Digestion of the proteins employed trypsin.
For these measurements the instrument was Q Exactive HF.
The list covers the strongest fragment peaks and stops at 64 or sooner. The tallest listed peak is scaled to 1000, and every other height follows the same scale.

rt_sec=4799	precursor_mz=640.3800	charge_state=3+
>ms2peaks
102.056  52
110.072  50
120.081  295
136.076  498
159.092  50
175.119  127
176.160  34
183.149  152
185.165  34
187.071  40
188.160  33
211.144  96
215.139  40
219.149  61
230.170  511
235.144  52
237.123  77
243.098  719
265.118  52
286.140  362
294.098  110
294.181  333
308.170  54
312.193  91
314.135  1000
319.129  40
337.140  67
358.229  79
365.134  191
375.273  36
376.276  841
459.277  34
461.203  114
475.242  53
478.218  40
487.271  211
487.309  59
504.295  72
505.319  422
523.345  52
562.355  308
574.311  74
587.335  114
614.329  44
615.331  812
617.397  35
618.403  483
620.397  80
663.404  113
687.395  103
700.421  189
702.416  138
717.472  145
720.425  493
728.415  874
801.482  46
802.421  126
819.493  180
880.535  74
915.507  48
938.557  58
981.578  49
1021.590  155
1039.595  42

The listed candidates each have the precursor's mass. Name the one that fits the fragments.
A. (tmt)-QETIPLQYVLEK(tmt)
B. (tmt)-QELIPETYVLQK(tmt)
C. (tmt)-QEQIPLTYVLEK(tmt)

The answer is C. Matched fragment ions of the b and y series: 8 for A, 3 for B and 12 for C.

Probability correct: 0.99
Fragment annotation: 102.056 (Imm-E), 136.076 (Imm-Y), 183.149 (IP-CO internal), 211.144 (IP internal), 215.139 (LT internal), 230.170 (whole tag), 237.123 (TY-CO internal), 265.118 (TY internal), 294.181 (PLT-H2O internal), 312.193 (PLT internal), 358.229 (b1), 376.276 (y1), 459.277 (a2), 487.271 (b2), 487.309 (y2-H2O), 505.319 (y2), 587.335 (a3), 615.331 (b3), 618.403 (y3), 700.421 (a4), 717.472 (y4), 728.415 (b4), 880.535 (y5), 938.557 (b6), 981.578 (y6), 1021.590 (b7-H2O), 1039.595 (b7)